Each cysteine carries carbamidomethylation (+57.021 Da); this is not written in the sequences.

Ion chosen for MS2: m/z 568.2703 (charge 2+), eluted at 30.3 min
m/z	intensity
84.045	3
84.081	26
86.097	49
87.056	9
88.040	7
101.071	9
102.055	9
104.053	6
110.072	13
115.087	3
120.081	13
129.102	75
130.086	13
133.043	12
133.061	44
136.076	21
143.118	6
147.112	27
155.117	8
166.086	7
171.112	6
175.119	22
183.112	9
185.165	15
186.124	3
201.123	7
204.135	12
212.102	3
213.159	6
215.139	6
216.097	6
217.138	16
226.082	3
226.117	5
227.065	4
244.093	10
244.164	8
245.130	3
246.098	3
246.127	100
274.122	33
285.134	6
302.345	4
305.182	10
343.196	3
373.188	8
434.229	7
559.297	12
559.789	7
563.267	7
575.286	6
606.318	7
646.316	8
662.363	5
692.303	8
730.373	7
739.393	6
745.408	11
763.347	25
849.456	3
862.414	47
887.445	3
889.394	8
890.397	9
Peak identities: y1 +K (147.11), y2 +G (204.14), y3 +T (305.18), y4 +E (434.23), y5 +E (563.27), y6 +E (692.30), y7 +A (763.35), y8 +V (862.41), b2 +CI (274.12), b3 +V (373.19), y1-H2O (129.10), y1-NH3 (130.09), y2-H2O (186.12), a1 (133.04), a2 (246.13), internal VA-CO (143.12), internal VA (171.11), internal IV-CO (185.17), internal IV (213.16), imm. E-H2O (84.05), imm. K-NH3 (84.08), imm. L/I (86.10), imm. E (102.06)
ID: CIVAEEETGK (confidence 99%)
Molecular formula: C46H78N12O19S
Bond coverage: 8 of 9
Neutral mass: 1134.526 Da
Stretches of unproven order: C1-I2

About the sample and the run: Enzyme used for proteolysis: trypsin.